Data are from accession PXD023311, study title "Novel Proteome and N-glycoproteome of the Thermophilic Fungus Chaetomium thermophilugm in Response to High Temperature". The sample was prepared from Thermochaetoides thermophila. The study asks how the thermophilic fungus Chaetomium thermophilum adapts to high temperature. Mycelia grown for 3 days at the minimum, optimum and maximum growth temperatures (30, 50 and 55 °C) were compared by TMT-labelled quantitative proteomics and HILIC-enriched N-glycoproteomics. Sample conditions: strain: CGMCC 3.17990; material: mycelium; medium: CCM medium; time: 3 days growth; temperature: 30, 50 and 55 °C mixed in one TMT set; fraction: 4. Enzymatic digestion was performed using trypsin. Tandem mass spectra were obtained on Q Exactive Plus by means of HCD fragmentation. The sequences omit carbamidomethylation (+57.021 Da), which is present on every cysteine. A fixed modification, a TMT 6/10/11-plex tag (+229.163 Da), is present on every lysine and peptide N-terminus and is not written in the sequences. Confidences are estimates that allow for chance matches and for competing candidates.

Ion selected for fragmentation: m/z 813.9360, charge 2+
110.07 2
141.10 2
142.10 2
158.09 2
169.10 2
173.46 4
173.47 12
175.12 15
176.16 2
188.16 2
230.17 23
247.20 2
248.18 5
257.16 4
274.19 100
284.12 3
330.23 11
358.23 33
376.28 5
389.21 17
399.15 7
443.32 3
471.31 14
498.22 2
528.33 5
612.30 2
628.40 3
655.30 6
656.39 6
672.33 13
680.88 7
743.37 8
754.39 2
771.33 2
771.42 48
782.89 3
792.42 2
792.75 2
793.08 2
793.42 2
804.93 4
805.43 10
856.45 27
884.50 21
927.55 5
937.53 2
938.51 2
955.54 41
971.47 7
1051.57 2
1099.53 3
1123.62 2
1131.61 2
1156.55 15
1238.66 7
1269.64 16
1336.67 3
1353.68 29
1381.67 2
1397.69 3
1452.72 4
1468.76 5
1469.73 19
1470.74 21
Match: QLGQDLAPADDVR - 0.99
Modified residues: only the fixed ones; Theoretical neutral mass: 1625.8576 Da; Precursor error: -0.1 ppm; Explained intensity: 82%; Protein match: asparagine--tRNA ligase (CTHT_0017050, G0S2F5); Protein positions: 317-329; Organism: Chaetomium thermophilum
Fragment ions: 141.10 is int(AP-CO); 158.09 is y1-NH3; 169.10 is int(AP); 175.12 is y1; 230.17 is cleaved tag; 257.16 is y2-NH3; 274.19 is y2; 284.12 is int(PAD); 330.23 is a1; 358.23 is b1; 389.21 is y3; 399.15 is int(PADD); 443.32 is a2; 471.31 is b2; 498.22 is int(PADDV); 528.33 is b3; 628.40 is a4; 655.30 is y6-NH3; 656.39 is b4; 672.33 is y6; 743.37 is y7; 754.39 is b5-NH3; 771.42 is b5; 804.93 is precursor-H2O^2+; 805.43 is precursor-NH3^2+; 856.45 is y8; 884.50 is b6; 927.55 is a7; 937.53 is b7-H2O; 938.51 is b7-NH3; 955.54 is b7; 971.47 is y9; 1099.53 is y10; 1123.62 is b9; 1156.55 is y11; 1238.66 is b10; 1269.64 is y12; 1336.67 is b11-NH3; 1353.68 is b11